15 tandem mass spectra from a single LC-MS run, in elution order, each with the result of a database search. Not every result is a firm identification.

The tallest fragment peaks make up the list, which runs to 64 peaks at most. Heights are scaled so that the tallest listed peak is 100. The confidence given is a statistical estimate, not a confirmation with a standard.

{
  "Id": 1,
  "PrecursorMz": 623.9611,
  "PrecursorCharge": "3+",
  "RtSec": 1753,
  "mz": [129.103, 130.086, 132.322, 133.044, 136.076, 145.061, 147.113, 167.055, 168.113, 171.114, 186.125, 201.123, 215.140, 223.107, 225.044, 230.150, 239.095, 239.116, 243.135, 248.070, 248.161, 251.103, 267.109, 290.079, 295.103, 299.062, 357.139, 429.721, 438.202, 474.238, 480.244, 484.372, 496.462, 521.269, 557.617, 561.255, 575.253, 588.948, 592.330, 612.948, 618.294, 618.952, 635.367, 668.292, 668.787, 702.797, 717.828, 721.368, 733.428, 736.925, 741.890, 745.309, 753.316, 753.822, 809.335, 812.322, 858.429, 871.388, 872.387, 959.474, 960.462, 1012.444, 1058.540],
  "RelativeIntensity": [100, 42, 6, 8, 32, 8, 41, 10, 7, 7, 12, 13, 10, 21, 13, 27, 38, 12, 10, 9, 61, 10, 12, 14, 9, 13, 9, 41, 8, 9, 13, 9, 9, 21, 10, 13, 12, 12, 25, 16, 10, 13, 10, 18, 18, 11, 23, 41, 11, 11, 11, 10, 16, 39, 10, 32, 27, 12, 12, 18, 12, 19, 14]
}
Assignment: KGSYSC(cam)EVTHEGSTVTK, 0.99
Monoisotopic mass: 1868.8574 Da
Matched intensity: 70%
Annotated peaks: 147.11 y1, 248.16 y2, 592.33 y6, 721.37 y7, 858.43 y8, 429.72 y8++, 959.47 y9, 480.24 y9++, 1058.54 y10, 717.83 y13++, 871.39 y16++, 186.13 b2, 812.32 b7, 1012.44 b9, 575.25 b10++, 668.29 b12++, 129.10 y1-H2O, 130.09 y1-NH3, 230.15 y2-H2O, 521.27 y10-NH3++, 168.11 b2-H2O, 702.80 b13-H2O++, 753.32 b14-H2O++, 753.82 b14-NH3++, 618.29 prec-NH3+++, 145.06 GS internal, 201.12 VT internal, 223.11 SY-CO internal, 248.07 SC(cam) internal, 251.10 SY internal, 267.11 HE internal, 290.08 C(cam)E internal, 133.04 imm C(cam), 136.08 imm Y

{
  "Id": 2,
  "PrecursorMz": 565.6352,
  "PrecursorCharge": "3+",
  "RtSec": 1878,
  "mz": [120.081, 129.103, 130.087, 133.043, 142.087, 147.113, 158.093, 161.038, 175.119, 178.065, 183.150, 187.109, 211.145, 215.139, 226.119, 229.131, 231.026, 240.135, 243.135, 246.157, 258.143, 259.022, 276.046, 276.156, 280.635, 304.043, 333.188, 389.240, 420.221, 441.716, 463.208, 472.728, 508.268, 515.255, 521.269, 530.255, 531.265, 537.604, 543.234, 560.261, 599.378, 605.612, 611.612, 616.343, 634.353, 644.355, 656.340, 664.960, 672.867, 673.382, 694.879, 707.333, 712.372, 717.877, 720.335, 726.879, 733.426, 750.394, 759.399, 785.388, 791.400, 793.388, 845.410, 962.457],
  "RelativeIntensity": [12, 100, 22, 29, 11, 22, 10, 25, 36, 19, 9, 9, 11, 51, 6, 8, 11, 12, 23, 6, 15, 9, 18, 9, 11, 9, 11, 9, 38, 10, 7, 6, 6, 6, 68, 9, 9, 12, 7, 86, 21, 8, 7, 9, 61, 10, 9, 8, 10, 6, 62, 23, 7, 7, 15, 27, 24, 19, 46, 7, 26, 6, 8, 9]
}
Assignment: IETM(ox)REK(cm)VLTSSAR, 0.70
Annotated peaks: 175.12 y1, 246.16 y2, 333.19 y3, 420.22 y4, 521.27 y5, 634.35 y6, 733.43 y7, 726.88 y12++, 791.40 y13++, 243.14 b2, 962.46 b7, 531.27 b8++, 158.09 y1-NH3, 229.13 y2-NH3, 616.34 y6-H2O, 694.88 y12-CH4SO++, 717.88 y12-H2O++, 759.40 y13-CH4SO++, 472.73 b7-H2O++, 215.14 a2

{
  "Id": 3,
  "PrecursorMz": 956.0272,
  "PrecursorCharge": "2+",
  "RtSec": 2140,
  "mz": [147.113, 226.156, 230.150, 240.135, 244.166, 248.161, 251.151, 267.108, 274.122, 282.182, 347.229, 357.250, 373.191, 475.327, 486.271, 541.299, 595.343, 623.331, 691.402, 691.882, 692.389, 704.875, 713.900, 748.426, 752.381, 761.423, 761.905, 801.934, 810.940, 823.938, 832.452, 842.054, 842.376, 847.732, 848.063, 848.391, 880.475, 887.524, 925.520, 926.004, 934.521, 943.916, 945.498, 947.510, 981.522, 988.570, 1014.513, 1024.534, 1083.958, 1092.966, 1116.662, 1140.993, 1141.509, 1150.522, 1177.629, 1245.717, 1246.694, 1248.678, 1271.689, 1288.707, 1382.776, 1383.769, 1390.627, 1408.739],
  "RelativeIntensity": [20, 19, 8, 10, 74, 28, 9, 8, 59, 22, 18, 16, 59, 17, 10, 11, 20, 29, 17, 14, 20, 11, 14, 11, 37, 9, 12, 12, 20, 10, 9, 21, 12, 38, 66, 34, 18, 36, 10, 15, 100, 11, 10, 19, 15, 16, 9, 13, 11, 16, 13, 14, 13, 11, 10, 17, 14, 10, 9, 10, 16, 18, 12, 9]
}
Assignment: LC(cam)VLHEK(carb)TPVSEKVTK, 0.80
Annotated peaks: 147.11 y1, 248.16 y2, 347.23 y3, 475.33 y4, 691.40 y6, 887.52 y8, 988.57 y9, 1288.71 y11, 274.12 b2, 373.19 b3, 486.27 b4, 623.33 b5, 752.38 b6, 1024.53 b8, 832.45 b14++, 230.15 y2-H2O, 1271.69 y11-NH3, 1408.74 y12-NH3, 704.88 y12-NH3++, 761.42 y13-NH3++, 810.94 y14-NH3++, 823.94 b14-NH3++, 595.34 a5, 947.51 prec-NH3++, 541.30 PVSEK internal

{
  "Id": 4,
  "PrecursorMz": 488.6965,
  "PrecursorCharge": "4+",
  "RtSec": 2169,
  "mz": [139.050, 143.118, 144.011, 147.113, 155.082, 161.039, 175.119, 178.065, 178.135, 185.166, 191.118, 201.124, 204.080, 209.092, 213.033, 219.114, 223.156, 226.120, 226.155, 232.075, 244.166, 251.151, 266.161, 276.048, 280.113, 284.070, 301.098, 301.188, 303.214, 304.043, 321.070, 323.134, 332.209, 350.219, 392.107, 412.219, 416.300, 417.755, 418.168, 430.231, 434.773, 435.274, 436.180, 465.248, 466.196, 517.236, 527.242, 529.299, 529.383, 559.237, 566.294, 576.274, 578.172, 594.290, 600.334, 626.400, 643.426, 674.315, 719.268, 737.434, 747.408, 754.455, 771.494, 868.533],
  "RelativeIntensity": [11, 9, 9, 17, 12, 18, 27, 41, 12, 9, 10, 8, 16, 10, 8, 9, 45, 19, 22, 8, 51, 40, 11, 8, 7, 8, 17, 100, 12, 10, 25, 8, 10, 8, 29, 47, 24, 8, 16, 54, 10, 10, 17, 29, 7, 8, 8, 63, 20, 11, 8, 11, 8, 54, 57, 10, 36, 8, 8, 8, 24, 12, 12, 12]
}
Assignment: C(cam)C(cam)AADDKEAC(cam)FAVEGPK with an aluminium ion in place of three protons (+23.958 Da) (unlocalised), 0.90
Source protein: Albumin (ALB, P02769)
Taxon: Bos taurus
Annotated peaks: 147.11 y1, 244.17 y2, 301.19 y3, 430.23 y4, 529.30 y5, 600.33 y6, 747.41 y7, 321.07 b2, 392.11 b3, 578.17 b5, 226.16 y2-H2O, 412.22 y4-H2O

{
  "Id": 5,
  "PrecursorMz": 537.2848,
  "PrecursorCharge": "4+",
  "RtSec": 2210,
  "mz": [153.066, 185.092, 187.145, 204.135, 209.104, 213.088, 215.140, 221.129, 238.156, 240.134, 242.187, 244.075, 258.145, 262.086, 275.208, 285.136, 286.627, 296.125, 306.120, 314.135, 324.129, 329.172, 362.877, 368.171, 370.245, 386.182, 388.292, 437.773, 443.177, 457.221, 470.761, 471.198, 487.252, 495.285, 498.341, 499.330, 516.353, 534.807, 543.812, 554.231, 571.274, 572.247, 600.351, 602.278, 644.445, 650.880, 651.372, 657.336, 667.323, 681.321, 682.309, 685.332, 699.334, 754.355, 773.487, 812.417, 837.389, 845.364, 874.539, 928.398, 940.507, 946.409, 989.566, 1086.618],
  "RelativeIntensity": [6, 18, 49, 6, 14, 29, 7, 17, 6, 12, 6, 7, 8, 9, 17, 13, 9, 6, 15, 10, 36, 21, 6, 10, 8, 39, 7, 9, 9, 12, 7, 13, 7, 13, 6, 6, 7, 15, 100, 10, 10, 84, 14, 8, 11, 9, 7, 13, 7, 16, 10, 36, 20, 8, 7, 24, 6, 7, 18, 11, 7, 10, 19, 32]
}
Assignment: no reliable match

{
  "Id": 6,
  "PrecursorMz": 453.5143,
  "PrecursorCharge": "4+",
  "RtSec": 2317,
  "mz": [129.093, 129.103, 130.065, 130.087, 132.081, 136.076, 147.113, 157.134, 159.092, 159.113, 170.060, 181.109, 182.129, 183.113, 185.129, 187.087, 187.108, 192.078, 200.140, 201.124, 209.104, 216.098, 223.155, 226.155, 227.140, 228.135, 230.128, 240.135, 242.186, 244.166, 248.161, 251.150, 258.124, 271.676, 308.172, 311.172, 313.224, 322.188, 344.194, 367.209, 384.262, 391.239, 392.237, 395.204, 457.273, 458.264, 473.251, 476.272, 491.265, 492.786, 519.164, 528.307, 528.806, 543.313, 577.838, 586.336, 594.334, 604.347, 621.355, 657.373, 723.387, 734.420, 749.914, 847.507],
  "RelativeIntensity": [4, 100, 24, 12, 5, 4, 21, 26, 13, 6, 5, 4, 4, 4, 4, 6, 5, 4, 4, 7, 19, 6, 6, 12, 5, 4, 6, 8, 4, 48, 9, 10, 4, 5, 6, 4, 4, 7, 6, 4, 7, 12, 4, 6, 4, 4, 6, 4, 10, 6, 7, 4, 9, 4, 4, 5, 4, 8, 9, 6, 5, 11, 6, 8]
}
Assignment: ALKAWSVAHLSQKFPK, 0.75
Annotated peaks: 147.11 y1, 244.17 y2, 391.24 y3, 734.42 y6, 847.51 y7, 492.79 y8++, 528.31 y9++, 577.84 y10++, 621.36 y11++, 749.91 y13++, 185.13 b2, 313.22 b3, 384.26 b4, 657.37 b6, 322.19 b9+++, 129.10 y1-H2O, 130.09 y1-NH3, 226.16 y2-H2O, 227.14 y2-NH3, 157.13 a2, 604.35 prec+++, 308.17 VAH internal, 344.19 SQK internal, 395.20 SVAH internal, 473.25 KAWS internal, 491.27 SQKF internal, 159.09 imm W

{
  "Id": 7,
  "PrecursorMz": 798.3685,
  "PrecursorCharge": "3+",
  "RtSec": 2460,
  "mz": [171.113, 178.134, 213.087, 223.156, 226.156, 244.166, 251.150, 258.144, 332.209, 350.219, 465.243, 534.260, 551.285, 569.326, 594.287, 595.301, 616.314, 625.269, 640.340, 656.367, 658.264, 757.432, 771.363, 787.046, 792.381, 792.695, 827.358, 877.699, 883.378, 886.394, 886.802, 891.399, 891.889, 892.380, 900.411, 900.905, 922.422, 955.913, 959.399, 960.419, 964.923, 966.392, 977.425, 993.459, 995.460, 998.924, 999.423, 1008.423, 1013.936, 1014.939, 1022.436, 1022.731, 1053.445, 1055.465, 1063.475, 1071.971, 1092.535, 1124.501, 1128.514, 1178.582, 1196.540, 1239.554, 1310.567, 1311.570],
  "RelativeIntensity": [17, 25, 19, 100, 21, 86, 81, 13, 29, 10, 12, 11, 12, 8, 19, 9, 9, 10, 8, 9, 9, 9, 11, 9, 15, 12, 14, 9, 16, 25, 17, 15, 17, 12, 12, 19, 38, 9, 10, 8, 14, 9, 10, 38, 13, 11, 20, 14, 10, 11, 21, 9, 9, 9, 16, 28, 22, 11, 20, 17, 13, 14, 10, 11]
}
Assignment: no confident match

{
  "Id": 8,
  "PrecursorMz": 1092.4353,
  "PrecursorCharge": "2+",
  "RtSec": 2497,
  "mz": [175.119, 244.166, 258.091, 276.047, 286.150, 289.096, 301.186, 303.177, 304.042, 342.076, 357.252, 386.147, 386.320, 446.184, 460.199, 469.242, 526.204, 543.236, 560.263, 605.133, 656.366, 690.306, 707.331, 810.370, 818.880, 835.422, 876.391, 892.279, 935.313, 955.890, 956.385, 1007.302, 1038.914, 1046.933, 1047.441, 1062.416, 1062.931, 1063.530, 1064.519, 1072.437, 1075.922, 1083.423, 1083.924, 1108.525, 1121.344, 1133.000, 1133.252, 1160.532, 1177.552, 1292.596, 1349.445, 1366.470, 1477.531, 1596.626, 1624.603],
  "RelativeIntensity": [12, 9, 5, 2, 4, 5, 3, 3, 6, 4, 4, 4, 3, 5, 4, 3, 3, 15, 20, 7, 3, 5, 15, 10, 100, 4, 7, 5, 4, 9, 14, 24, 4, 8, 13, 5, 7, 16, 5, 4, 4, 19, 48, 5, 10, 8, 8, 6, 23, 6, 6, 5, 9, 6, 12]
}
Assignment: C(pyrocam)C(cam)EDGMRDNPMKFPC(cam)QR, 0.90
Monoisotopic mass: 2182.8475 Da
Matched intensity: 75%
Annotated peaks: 175.12 y1, 303.18 y2, 560.26 y4, 707.33 y5, 835.42 y6, 1063.53 y8, 1177.55 y9, 1292.60 y10, 818.88 y13++, 876.39 y14++, 304.04 b2, 605.13 b5, 892.28 b7, 1007.30 b8, 1121.34 b9, 1349.45 b11, 1477.53 b12, 1624.60 b13, 286.15 y2-NH3, 446.18 y3-NH3, 543.24 y4-NH3, 690.31 y5-NH3, 1160.53 y9-NH3, 810.37 y13-NH3++, 276.05 a2, 1083.42 prec-H2O++, 1083.92 prec-NH3++, 258.09 PC(cam) internal, 289.10 C(cam)Q internal, 386.15 PC(cam)Q internal, 460.20 DGMR internal

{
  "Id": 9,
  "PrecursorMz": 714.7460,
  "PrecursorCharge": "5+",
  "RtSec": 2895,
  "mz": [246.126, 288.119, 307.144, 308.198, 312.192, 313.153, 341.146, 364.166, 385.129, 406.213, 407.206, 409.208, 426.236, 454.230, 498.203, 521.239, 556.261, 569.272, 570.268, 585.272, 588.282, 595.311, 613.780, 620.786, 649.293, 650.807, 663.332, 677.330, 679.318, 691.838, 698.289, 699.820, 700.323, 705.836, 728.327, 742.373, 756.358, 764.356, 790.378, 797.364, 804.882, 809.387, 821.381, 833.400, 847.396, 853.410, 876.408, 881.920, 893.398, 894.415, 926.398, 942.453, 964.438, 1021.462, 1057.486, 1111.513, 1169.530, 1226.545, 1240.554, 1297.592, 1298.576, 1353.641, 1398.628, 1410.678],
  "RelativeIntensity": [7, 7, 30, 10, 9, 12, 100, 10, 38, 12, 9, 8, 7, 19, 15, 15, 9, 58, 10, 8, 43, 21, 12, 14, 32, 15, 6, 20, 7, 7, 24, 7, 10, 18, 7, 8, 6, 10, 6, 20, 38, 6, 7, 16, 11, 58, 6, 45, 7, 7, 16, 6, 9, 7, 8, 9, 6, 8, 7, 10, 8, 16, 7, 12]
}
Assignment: no reliable match

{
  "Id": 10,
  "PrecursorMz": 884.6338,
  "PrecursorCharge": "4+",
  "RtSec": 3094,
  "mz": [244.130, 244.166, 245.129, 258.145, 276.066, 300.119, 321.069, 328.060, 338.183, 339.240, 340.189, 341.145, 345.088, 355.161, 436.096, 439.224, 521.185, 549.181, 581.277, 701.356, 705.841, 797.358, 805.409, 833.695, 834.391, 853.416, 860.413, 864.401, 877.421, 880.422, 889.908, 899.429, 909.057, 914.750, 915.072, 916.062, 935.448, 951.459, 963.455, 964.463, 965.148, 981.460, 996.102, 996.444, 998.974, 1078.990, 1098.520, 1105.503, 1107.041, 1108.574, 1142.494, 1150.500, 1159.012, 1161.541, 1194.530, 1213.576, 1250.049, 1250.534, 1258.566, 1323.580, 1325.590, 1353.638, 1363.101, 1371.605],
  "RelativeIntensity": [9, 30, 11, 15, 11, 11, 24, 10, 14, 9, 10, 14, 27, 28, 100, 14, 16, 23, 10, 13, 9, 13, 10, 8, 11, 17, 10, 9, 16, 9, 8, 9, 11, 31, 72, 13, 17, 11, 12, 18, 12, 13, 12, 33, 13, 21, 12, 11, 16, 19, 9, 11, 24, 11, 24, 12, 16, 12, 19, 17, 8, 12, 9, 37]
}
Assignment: C(cam)C(cam)DLPFPEQAC(cam)C(cam)AEEEKSAFIDELC(cam)GSRR selected as M+1, 0.90
Monoisotopic mass: 3533.4778 Da
Matched intensity: 46%
Source protein: Extracellular matrix protein 1 (ECM1, A0ABI0P3X9)
Taxon: Bos taurus
Annotated peaks: 877.42 y7, 439.22 y7++, 705.84 y12++, 963.46 y16++, 998.97 y17++, 1078.99 y18++, 1159.01 y19++, 1194.53 y20++, 1258.57 y21++, 1371.61 y23++, 914.75 y23+++, 996.10 y25+++, 321.07 b2, 436.10 b3, 549.18 b4, 860.41 y7-NH3, 1150.50 y19-NH3++, 1250.05 y21-NH3++, 1363.10 y23-NH3++, 521.19 a4, 355.16 PEQ internal, 996.44 y25+++ M+1

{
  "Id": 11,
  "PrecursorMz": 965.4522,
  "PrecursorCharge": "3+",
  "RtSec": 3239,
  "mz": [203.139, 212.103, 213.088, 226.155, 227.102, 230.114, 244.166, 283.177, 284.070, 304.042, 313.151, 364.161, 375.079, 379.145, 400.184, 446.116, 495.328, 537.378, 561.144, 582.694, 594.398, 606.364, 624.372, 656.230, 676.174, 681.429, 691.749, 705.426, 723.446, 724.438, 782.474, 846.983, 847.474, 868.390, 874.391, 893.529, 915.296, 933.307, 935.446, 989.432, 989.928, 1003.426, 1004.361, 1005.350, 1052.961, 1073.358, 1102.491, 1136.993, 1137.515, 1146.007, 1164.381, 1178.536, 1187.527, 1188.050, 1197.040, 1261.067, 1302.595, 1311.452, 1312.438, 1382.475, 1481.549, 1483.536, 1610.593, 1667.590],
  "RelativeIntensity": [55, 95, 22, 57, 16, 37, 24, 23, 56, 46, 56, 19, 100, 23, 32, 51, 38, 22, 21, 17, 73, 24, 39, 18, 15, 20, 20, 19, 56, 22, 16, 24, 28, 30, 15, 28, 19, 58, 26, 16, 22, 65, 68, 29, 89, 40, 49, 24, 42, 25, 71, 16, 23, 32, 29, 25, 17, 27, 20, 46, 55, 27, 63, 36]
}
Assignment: C(pyrocam)C(cam)AADDKEAC(cam)FAVEGPKLVVSTQTALA, 0.90
Monoisotopic mass: 2893.3296 Da
Matched intensity: 59%
Source protein: Albumin (ALB, P02769)
Taxon: Bos taurus
Annotated peaks: 203.14 y2, 304.04 b2, 375.08 b3, 446.12 b4, 561.14 b5, 676.17 b6, 933.31 b8, 1004.36 b9, 1164.38 b10, 582.69 b10++, 1311.45 b11, 656.23 b11++, 1382.48 b12, 691.75 b12++, 1481.55 b13, 1610.59 b14, 1667.59 b15, 1003.43 b18++, 1052.96 b19++, 1102.49 b20++, 1146.01 b21++, 915.30 b8-H2O, 1136.99 b21-H2O++, 1137.52 b21-NH3++, 1187.53 b22-H2O++, 1302.60 b24-NH3++, 212.10 TQ-H2O internal, 226.16 PK internal, 230.11 TQ internal, 283.18 GPK internal, 379.15 AC(cam)F internal, 537.38 PKLVV internal

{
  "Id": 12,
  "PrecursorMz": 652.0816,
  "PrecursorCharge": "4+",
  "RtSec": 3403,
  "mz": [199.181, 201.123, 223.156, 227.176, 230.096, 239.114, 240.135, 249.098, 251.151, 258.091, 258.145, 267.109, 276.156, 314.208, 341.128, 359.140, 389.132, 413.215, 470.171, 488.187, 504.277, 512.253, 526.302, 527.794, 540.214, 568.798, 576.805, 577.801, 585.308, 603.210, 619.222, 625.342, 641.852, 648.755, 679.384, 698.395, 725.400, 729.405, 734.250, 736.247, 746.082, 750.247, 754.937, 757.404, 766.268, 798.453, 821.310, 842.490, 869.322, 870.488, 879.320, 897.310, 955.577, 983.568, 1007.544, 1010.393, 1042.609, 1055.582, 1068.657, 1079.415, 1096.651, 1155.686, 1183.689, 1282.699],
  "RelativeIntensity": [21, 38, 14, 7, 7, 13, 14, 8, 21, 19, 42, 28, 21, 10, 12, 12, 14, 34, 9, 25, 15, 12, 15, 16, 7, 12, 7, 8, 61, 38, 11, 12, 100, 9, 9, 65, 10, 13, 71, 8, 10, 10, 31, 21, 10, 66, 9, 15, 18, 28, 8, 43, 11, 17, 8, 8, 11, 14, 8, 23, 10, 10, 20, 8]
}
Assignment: MPC(cam)TEDYLSLILN(deam)RLC(cam)VLHEK, 0.95
Monoisotopic mass: 2604.2750 Da
Matched intensity: 70%
Source protein: Albumin (ALB, P02769)
Taxon: Bos taurus
Annotated peaks: 276.16 y2, 413.22 y3, 526.30 y4, 527.79 y8++, 585.31 y9++, 1282.70 y10, 641.85 y10++, 698.40 y11++, 754.94 y12++, 798.45 y13++, 389.13 b3, 619.22 b5, 734.25 b6, 897.31 b7, 1010.39 b8, 258.15 y2-H2O, 1079.42 b9-H2O, 869.32 a7, 199.18 LI-CO internal, 201.12 LS internal, 223.16 LH-CO internal, 227.18 LI internal, 230.10 PC(cam)-CO internal, 239.11 HE-CO internal, 249.10 HE-H2O internal, 251.15 LH internal, 258.09 PC(cam) internal, 267.11 HE internal, 314.21 LSL internal, 341.13 PC(cam)T-H2O internal, 359.14 PC(cam)T internal, 603.21 PC(cam)TED internal, 766.27 PC(cam)TEDY internal

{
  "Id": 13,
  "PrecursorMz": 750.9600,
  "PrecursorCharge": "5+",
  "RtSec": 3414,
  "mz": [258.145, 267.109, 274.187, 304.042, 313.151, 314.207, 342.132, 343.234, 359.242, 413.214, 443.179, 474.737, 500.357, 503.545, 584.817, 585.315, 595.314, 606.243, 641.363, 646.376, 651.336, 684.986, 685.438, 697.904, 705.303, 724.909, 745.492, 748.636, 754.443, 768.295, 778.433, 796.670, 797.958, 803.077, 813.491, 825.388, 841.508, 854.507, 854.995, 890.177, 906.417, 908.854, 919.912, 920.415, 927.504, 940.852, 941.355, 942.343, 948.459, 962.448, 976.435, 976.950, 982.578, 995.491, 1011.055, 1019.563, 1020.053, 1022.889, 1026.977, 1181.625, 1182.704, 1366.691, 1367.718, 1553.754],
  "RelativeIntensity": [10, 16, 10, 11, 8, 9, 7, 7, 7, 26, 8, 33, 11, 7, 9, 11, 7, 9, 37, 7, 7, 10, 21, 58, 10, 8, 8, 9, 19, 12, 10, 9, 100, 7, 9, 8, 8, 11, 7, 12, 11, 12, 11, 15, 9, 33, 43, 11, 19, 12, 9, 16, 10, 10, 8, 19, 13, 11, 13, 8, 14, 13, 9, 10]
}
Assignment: C(pyrocam)C(cam)TKPESERM(ox)PC(cam)TEDYLSLILNRLC(cam)VLHEK, 0.30
Annotated peaks: 413.21 y3, 584.82 y9++, 641.36 y10++, 697.90 y11++, 754.44 y12++, 797.96 y13++, 854.51 y14++, 304.04 b2, 768.30 b12++, 940.85 b15++, 748.64 b18+++, 258.15 y2-H2O, 314.21 LSL internal, 443.18 PESE internal, 585.32 y9++ M+1, 941.36 b15++ M+1

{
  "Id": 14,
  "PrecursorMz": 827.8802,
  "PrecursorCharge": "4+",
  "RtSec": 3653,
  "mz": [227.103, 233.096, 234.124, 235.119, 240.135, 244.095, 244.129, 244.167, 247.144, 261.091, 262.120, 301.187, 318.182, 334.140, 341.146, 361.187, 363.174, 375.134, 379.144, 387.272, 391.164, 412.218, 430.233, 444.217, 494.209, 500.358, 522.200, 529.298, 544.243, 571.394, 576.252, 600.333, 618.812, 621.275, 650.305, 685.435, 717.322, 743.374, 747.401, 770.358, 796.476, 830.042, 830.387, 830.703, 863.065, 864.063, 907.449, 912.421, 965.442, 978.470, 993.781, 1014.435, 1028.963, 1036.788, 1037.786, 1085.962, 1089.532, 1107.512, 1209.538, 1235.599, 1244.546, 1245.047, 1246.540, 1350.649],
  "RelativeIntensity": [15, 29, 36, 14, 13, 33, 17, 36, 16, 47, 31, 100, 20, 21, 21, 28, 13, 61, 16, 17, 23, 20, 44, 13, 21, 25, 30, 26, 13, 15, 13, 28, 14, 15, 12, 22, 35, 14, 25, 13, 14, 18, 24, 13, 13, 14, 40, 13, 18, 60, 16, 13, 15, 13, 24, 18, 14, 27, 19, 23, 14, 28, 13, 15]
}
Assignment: TVMENFVAFVDKC(cam)C(cam)AADDKEAC(cam)FAVEGPK, 0.85
Monoisotopic mass: 3307.4658 Da
Matched intensity: 49%
Annotated peaks: 244.17 y2, 301.19 y3, 430.23 y4, 529.30 y5, 600.33 y6, 747.40 y7, 907.45 y8, 978.47 y9, 1107.51 y10, 1235.60 y11, 1350.65 y12, 1085.96 y19++, 1244.55 y22++, 830.04 y22+++, 863.07 y23+++, 1036.79 y27+++, 412.22 y4-H2O, 318.18 FVA internal, 361.19 NFV internal, 375.13 MEN internal, 379.14 AC(cam)F internal, 391.16 ENF internal, 522.20 MENF internal, 1245.05 y22++ M+1

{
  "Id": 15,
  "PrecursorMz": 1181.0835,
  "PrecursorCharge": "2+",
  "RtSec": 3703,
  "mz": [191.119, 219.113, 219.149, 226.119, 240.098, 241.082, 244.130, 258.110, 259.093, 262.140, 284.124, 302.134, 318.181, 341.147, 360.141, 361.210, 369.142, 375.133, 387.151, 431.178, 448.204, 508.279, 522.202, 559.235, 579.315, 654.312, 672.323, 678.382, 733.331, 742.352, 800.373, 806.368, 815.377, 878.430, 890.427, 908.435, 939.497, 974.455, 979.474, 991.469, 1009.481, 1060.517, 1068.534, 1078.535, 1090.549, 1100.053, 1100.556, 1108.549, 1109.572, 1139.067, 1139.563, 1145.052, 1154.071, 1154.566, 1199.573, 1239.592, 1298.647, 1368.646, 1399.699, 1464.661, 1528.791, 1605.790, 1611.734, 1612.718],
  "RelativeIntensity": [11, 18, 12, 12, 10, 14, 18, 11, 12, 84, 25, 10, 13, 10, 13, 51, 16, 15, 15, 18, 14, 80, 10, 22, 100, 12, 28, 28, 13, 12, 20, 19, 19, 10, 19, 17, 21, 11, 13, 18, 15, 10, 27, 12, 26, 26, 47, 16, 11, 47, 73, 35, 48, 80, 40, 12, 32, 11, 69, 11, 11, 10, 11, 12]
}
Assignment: ATEEQLK(hex)TVMENFVAFVDK, 0.90
Monoisotopic mass: 2360.1457 Da
Matched intensity: 53%
Source protein: Albumin (ALB, P02769)
Taxon: Bos taurus
Annotated peaks: 262.14 y2, 361.21 y3, 508.28 y4, 579.32 y5, 678.38 y6, 939.50 y8, 1068.53 y9, 1199.57 y10, 1298.65 y11, 1399.70 y12, 302.13 b3, 431.18 b4, 559.24 b5, 672.32 b6, 244.13 y2-H2O, 284.12 b3-H2O, 654.31 b6-H2O, 191.12 AF-CO internal, 219.11 AF internal, 240.10 EQ-H2O internal, 241.08 EE-H2O internal, 258.11 EQ internal, 259.09 EE internal, 318.18 FVA internal, 360.14 TEE internal, 369.14 EEQ-H2O internal, 375.13 MEN internal, 387.15 EEQ internal, 522.20 MENF internal

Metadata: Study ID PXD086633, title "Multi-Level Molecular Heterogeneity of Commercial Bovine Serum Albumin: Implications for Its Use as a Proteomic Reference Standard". Biological source: Bos taurus. Experimental condition: material: commercial serum albumin preparation; commercial source: VWR; extract: reduced, carbamidomethylated, trypsin digest. Proteolysis: trypsin. Run on Q Exactive, fragmented with HCD.